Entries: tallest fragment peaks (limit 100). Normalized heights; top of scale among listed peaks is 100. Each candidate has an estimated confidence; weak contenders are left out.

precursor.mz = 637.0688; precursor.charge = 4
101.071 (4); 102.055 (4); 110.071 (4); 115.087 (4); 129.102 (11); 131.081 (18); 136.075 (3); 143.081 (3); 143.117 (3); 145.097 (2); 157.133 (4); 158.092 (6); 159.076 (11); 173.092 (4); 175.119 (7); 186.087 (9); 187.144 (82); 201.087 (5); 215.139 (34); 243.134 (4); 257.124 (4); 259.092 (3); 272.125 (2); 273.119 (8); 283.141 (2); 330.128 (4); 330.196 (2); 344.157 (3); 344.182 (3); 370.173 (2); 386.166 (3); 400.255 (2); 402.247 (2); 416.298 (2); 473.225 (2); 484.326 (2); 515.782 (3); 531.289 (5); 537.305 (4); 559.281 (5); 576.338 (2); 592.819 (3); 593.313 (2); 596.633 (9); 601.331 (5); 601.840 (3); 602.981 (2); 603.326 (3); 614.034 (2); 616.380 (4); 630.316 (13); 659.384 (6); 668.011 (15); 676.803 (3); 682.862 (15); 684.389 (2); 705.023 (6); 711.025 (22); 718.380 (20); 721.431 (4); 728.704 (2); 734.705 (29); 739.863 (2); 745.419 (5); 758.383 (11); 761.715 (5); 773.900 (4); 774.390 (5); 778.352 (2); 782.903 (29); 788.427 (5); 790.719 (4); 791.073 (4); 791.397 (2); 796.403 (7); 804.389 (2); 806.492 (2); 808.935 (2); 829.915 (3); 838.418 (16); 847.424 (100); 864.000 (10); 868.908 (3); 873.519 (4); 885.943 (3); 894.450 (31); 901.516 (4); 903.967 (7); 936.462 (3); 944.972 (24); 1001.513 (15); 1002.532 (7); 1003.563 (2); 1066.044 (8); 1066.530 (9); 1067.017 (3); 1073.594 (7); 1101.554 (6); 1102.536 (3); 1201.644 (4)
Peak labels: 175.119: y1 +R; 402.247: y3 +LN; 531.289: y4 +E; 659.384: y5 +K; 330.196: y5++; 788.427: y6 +E; 901.516: y7 +L; 515.782: y8++ +E; 894.450: y15++; 596.633: y15+++; 944.972: y16++ +T; 630.316: y16+++; 1001.513: y17++ +I; 668.011: y17+++; 1066.044: y18++ +E; 711.025: y18+++; 1101.554: y19++ +A; 734.705: y19+++; 796.403: y21+++ +NA; 159.076: b2 +SA; 273.119: b3 +N; 344.157: b4 +A; 158.092: y1-NH3; 885.943: y15-NH3++; 936.462: y16-NH3++; 131.081: a2; 257.124: int ANA; 272.125: int AAE; 344.182: int EIT; 386.166: int NAAE; 102.055: Imm-E
Interpretation: SANAAEITPSRSSNEELEKELNR (secure)
Modified residues: none
Formula: C103H173N33O42
Calculated monoisotopic mass: 2544.2416 Da
Bond coverage: 14 of 22
Taxon: Akkermansia muciniphila
Neutral mass: 2544.246 Da

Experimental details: The sample comes from Akkermansia muciniphila ATCC BAA-835. Digestion: trypsin. Peptides were fragmented with HCD and the spectra were recorded on Orbitrap Exploris 480.